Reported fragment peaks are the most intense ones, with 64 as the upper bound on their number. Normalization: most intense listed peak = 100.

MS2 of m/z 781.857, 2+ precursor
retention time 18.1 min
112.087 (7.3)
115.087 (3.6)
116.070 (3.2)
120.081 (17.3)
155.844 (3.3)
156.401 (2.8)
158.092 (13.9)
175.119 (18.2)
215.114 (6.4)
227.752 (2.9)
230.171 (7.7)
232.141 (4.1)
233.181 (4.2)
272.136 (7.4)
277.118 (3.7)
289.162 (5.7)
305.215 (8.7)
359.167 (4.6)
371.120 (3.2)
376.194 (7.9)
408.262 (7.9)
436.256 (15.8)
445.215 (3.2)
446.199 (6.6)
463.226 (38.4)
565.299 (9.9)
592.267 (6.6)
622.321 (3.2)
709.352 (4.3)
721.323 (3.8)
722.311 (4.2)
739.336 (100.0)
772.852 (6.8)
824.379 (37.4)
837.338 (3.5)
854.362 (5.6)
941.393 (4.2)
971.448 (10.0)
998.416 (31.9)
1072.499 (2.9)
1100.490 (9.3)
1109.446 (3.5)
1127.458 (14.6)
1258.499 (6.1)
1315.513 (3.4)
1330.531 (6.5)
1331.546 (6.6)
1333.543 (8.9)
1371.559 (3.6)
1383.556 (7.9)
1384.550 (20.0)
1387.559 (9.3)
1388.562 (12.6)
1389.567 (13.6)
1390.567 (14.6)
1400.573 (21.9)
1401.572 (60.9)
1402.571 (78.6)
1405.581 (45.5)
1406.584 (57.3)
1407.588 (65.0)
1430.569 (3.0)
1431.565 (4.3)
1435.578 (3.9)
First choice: [+304.2071]-MEGSDFESSGGR 0.99
PTMs: a TMTpro tag on the N-terminus | Elemental formula: C57[13C]7H100N16[15N]2O25S | Protein match: Inhibitor of growth protein 5 (ING5, Q8WYH8) | Protein positions: 115-126
Peak assignments:
112.09: immonium R-NH3
120.08: immonium F
158.09: y1-NH3
175.12: y1
215.11: y2-NH3
232.14: y2
272.14: y3-NH3
277.12: FE internal
289.16: y3
305.22: intact tag
359.17: y4-NH3
376.19: y4
408.26: a1
436.26: b1
445.22: y5-H2O
446.20: y5-NH3
463.23: y5
565.30: b2
592.27: y6
622.32: b3
709.35: b4
721.32: y7-H2O
722.31: y7-NH3
739.34: y7
772.85: precursor-H2O++
824.38: b5
837.34: y8-NH3
854.36: y8
941.39: y9
971.45: b6
998.42: y10
1072.50: a7
1100.49: b7
1109.45: y11-H2O
1127.46: y11

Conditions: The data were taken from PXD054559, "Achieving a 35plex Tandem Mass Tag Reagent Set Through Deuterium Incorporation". Source organism: Homo sapiens. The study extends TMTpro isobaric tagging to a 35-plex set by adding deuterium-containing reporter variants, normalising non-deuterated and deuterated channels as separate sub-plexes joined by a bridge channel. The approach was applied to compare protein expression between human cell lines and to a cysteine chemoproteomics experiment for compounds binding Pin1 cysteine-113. Conditions of this sample: material: cells. The protein sample was treated with trypsin for digestion. Precursor fragmentation: HCD.